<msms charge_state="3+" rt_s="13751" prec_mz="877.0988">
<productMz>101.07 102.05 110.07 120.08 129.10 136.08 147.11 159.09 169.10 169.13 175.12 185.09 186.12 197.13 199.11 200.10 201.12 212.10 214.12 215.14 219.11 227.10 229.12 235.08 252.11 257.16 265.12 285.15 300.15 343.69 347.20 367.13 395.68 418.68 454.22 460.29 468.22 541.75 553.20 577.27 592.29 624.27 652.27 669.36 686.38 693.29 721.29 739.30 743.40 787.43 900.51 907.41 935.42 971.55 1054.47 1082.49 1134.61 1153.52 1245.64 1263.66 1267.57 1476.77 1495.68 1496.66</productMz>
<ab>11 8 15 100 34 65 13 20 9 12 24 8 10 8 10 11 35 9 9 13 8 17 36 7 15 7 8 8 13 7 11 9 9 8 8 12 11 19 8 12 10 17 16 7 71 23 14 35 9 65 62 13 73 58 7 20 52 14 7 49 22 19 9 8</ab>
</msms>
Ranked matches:
1. NHDT(fo)GVSPVFAGGVEYAITPEIATR (0.50)
2. NHDTGVS(fo)PVFAGGVEYAITPEIATR (0.40)
These differ only in where the modification sits.
Measured neutral mass: 2628.275 Da
Annotated peaks, taking the likeliest candidate: 120.08: imm F; 935.42: b9; 686.38: y6; 136.08: imm Y; 787.43: y7; 900.51: y8; 971.55: y9; 1134.61: y10; 1263.66: y11; 229.12: internal VE; 201.12: internal VE-CO; 739.30: b7; 175.12: y1; 1267.57: b13; 1082.49: b10; 541.75: b10++; 1476.77: y14; 227.10: internal PE; 624.27: a6; 652.27: b6; 110.07: imm H; 252.11: b2; 721.29: b7-H2O; 1153.52: b11; 215.14: internal IT; 169.13: internal PV-CO; 460.29: y4; 577.27: b11++; 347.20: y3; 468.22: b9++; 199.11: internal TP; 367.13: b3; 1495.68: b15; 214.12: internal GGV; 219.11: internal FA; 102.05: imm E; 197.13: internal PV; 285.15: internal AGGV; 553.20: b5; 418.68: b8++; 185.09: internal SP; 669.36: y6-NH3; 235.08: b2-NH3; 343.69: y6++; 1245.64: y11-H2O

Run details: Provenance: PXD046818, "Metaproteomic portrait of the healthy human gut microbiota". The sample: organism: human gut metagenome; material: feces; clinical group: healthy. Cleavage enzyme: trypsin. Run on orbitrap, fragmented with HCD.